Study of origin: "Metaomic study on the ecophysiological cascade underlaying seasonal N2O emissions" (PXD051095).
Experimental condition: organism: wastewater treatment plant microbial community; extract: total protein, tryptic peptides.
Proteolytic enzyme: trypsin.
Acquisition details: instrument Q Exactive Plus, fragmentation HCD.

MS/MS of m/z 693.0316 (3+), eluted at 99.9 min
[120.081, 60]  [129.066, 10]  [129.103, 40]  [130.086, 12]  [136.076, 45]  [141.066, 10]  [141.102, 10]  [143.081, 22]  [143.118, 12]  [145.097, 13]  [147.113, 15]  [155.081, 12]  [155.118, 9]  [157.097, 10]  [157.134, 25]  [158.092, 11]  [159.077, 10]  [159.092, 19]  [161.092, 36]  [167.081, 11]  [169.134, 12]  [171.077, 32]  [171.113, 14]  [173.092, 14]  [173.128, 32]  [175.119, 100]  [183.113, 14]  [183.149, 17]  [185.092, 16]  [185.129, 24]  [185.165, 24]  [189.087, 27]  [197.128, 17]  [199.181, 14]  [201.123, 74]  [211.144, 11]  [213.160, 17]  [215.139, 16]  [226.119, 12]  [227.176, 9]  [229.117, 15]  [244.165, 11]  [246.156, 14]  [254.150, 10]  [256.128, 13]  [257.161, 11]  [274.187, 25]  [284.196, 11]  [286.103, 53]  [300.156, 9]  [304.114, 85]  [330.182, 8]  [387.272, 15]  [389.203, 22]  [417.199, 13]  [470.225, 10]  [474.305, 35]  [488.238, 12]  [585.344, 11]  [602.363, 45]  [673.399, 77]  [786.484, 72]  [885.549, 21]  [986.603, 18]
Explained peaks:
| m/z | ion |
|---|---|
| 129.066 | AG internal |
| 141.066 | GT-H2O internal |
| 145.097 | TA-CO internal |
| 155.081 | TA-H2O internal |
| 157.134 | IA-CO internal |
| 158.092 | y1-NH3 |
| 159.077 | GT internal |
| 161.092 | a2 |
| 171.077 | b2-H2O |
| 173.092 | TA internal |
| 173.128 | TV-CO internal |
| 175.119 | y1 |
| 183.113 | TV-H2O internal |
| 185.129 | IA internal |
| 185.165 | VL-CO internal |
| 189.087 | b2 |
| 201.123 | TV internal |
| 213.160 | VL internal |
| 229.117 | DI internal |
| 257.161 | y2-NH3 |
| 274.187 | y2 |
| 284.196 | VLA internal |
| 286.103 | b3-H2O |
| 300.156 | DIA internal |
| 304.114 | b3 |
| 387.272 | y3 |
| 389.203 | a4 |
| 417.199 | b4 |
| 470.225 | b5-H2O |
| 474.305 | y4 |
| 488.238 | b5 |
| 602.363 | y5 |
| 673.399 | y6 |
| 786.484 | y7 |
| 885.549 | y8 |
| 986.603 | y9 |
Peptide matches:
1. TSDIAGDGTTTATVLAQSIVR 99%
Mods: none
Calculated monoisotopic mass: 2076.0699 Da
Mass error: +1.5 ppm
Matched intensity: 69%
Bond coverage: 13 of 20
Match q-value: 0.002
Source protein: Chaperonin GroEL (groEL, A0A5S4F9R0)
Residues the ladder does not order: T1-S2, G6-A12